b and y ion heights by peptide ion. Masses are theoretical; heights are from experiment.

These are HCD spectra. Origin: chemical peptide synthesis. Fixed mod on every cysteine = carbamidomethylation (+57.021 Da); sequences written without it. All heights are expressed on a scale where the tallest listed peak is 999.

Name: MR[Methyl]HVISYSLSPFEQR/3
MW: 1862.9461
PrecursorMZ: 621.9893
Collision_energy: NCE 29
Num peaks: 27
175.119 20 y1
269.650 50 b4++
303.178 90 y2
326.192 80 b5++
338.674 330 y5++
369.708 170 b6++
382.190 120 y6++
432.220 60 y3
439.223 100 b3
451.239 140 b7++
494.755 270 b8++
538.292 200 b4
551.297 20 b9++
579.289 120 y4
594.813 100 b10++
651.376 210 b5
676.341 999 y5
738.408 180 b6
763.373 659 y6
876.457 200 y7
901.471 100 b7
963.489 220 y8
988.503 150 b8
1101.587 80 b9
1126.553 30 y9
1188.619 80 b10
1213.585 90 y10

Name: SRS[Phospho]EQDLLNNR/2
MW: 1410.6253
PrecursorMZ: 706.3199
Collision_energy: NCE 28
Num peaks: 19
175.119 170 y1
244.140 230 b2
289.162 100 y2
403.205 240 y3
411.139 130 b3
516.289 220 y4
540.181 40 b4
629.373 999 y5
662.804 30 y10++
668.240 150 b5
744.400 230 y6
783.267 529 b6
872.458 230 y7
896.351 150 b7
1001.501 250 y8
1009.435 170 b8
1123.478 70 b9
1168.499 130 y9
1237.521 50 b10

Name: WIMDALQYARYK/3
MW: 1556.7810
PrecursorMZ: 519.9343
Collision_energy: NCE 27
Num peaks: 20
147.113 20 y1
300.171 80 b2
310.176 20 y2
350.692 20 y5++
414.722 20 y6++
466.277 20 y3
471.264 40 y7++
506.782 110 y8++
537.314 70 y4
564.296 140 y9++
617.275 20 b5
629.816 999 y10++
686.358 400 y11++
700.378 180 y5
706.345 10 b11++
730.359 10 b6
828.436 110 y6
941.520 40 y7
1012.557 20 y8
1127.584 30 y9

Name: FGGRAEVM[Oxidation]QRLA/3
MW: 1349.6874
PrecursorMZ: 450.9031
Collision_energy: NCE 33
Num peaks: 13
203.139 17 y2
205.097 33 b2
309.653 33 b6++
359.240 50 y3
418.220 17 b4
487.299 200 y4
573.806 133 y10++
574.785 50 b10++
602.317 999 y11++
618.299 200 b6
634.334 117 y5
717.368 67 b7
733.403 17 y6

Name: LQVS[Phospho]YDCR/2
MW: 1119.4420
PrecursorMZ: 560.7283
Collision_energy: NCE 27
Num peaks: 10
175.119 190 y1
242.150 999 b2
335.150 470 y2
341.218 170 b3
440.157 50 y6++
450.177 140 y3
504.186 130 y7++
613.240 130 y4
780.238 380 y5
879.307 250 y6

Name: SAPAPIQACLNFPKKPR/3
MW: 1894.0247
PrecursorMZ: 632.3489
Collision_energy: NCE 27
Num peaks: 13
159.076 79 b2
256.129 92 b3
272.172 39 y2
313.211 13 y5++
327.166 66 b4
580.324 578 y9++
615.842 105 y10++
625.414 66 y5
679.872 237 y11++
736.414 79 y12++
784.940 999 y13++
820.459 131 y14++
868.985 315 y15++

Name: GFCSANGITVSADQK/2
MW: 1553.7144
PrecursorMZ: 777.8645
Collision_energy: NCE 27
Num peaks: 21
147.113 50 y1
205.097 100 b2
275.171 200 y2
365.128 320 b3
390.198 150 y3
452.160 60 b4
461.235 150 y4
523.197 50 b5
548.267 779 y5
637.240 40 b6
647.336 270 y6
675.820 170 y13++
694.261 60 b7
748.384 999 y7
807.345 50 b8
861.468 190 y8
918.489 629 y9
1032.532 729 y10
1103.569 320 y11
1190.601 579 y12
1350.632 120 y13

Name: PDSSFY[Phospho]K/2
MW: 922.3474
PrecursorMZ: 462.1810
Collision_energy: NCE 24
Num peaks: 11
147.113 90 y1
213.087 420 b2
300.119 100 b3
387.151 20 b4
390.142 130 y2
534.219 20 b5
537.211 150 y3
624.243 200 y4
711.275 979 y5
777.249 40 b6
826.302 999 y6

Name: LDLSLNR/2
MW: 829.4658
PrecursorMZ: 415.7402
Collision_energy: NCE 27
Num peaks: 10
175.119 60 y1
229.118 430 b2
289.162 70 y2
301.685 50 y5++
342.202 30 b3
402.246 240 y3
429.234 10 b4
489.278 769 y4
602.362 999 y5
717.389 629 y6

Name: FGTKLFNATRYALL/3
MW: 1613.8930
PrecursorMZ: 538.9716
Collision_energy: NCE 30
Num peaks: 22
132.102 549 y1
205.097 110 b2
245.186 130 y2
306.145 40 b3
434.240 70 b4
440.240 20 b8++
547.324 80 b5
568.814 130 b10++
635.388 70 y5
650.346 230 b11++
655.385 70 y11++
685.864 999 b12++
694.392 50 b6
705.909 60 y12++
734.420 190 y13++
736.435 160 y6
742.406 370 b13++
807.472 130 y7
879.472 20 b8
921.515 80 y8
1068.584 60 y9
1181.668 20 y10

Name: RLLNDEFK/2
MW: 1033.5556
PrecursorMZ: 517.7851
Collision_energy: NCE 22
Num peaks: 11
147.113 300 y1
294.181 999 y2
371.198 30 b6++
383.277 20 b3
423.224 270 y3
497.319 20 b4
538.251 20 y4
612.346 400 b5
741.389 779 b6
878.462 20 y7
888.457 280 b7

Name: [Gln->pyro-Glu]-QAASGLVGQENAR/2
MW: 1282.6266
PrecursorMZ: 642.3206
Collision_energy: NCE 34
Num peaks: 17
175.119 90 y1
183.076 10 b2
246.156 30 y2
254.114 120 b3
341.146 40 b4
360.199 80 y3
387.199 20 y7++
398.167 330 b5
489.242 90 y4
511.251 140 b6
610.320 30 b7
617.300 80 y5
674.322 999 y6
773.390 559 y7
886.474 60 y8
943.496 110 y9
1030.528 10 y10

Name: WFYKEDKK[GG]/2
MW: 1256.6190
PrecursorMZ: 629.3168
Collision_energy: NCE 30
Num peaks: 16
261.156 220 y1
334.155 380 b2
381.211 50 y5++
389.251 180 y2
462.743 270 y6++
497.218 70 b3
504.278 180 y3
536.277 350 y7++
625.313 20 b4
633.320 360 y4
754.356 50 b5
761.415 460 y5
869.383 80 b6
924.479 999 y6
997.478 60 b7
1071.547 270 y7